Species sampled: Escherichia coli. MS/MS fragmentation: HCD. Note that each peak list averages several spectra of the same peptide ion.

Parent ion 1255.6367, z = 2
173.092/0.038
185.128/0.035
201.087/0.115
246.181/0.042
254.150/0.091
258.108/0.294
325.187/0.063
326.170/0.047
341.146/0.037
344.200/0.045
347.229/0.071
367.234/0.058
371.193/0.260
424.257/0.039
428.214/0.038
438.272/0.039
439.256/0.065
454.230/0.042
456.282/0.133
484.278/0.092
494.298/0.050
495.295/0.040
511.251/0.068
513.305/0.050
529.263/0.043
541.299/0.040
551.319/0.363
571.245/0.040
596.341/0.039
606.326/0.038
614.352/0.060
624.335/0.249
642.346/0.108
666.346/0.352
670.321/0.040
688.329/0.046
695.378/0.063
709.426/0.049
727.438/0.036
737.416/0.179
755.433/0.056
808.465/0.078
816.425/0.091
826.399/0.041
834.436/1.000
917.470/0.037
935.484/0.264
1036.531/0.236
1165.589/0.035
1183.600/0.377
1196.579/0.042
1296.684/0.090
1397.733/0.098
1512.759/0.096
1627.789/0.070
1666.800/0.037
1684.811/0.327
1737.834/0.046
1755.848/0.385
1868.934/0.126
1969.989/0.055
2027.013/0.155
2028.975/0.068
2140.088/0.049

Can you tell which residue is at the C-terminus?
It is lysine (K).

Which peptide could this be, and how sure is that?
AEGILGTIAGDDTIFTTPAN(+0.98)GFTVK
Match confidence: confident, 99%

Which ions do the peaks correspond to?
246.181 y2 | 347.229 y3 | 494.298 y4 | 551.319 y5 | 666.346 y6 | 834.436 y8 | 935.484 y9 | 1036.531 y10 | 1183.600 y11 | 1296.684 y12 | 1397.733 y13 | 1512.759 y14 | 1627.789 y15 | 1684.811 y16 | 1755.848 y17 | 1868.934 y18 | 1969.989 y19 | 2027.013 y20 | 2140.088 y21 | 201.087 b2 | 258.108 b3 | 371.193 b4 | 484.278 b5 | 541.299 b6 | 642.346 b7 | 755.433 b8 | 816.425 y8-H2O | 917.470 y9-H2O | 1165.589 y11-H2O | 1666.800 y16-H2O | 1737.834 y17-H2O | 624.335 b7-H2O | 737.416 b8-H2O | 808.465 b9-H2O | 1196.579 b13-H2O | 173.092 a2 | 456.282 a5 | 513.305 a6 | 614.352 a7 | 727.438 a8 | 185.128 int IA | 341.146 int PAN(+0.98)G

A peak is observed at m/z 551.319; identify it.
The signal at m/z 551.319 is annotated y5: the last 5 residues (GFTVK), charge 1+.

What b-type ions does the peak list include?
b2, b3, b4, b5, b6, b7 and b8.